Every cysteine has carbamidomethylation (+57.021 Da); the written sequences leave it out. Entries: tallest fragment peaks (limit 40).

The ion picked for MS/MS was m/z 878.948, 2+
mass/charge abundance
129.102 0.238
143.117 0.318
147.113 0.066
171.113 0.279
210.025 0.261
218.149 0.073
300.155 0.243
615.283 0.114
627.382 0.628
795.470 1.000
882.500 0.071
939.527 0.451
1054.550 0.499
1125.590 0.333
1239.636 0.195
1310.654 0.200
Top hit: GIEFANADGSPAPAQLAK
Certainty: very strong, 99%
Monoisotopic mass: 1755.8792 Da | Explained intensity: 95% | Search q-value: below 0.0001
Matched peaks: 147.113 = y1 +K | 218.149 = y2 +A | 627.382 = y6 | 795.470 = y8 +PA | 882.500 = y9 +S | 939.527 = y10 +G | 1054.550 = y11 +D | 1125.590 = y12 +A | 1239.636 = y13 +N | 1310.654 = y14 +A | 171.113 = b2 +GI | 300.155 = b3 +E | 129.102 = y1-H2O | 615.283 = b6-NH3 | 143.117 = a2

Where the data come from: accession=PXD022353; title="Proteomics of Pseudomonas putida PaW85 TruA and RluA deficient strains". The sample was obtained from Pseudomonas putida KT2440. Sample details: strain: PaW85 (KT2440 isogenic); material: whole cells; genotype: wild type; medium: M9 glucose + casamino acids; time: mid-log phase. Peptides were generated by digestion with trypsin. Run on LTQ Orbitrap XL.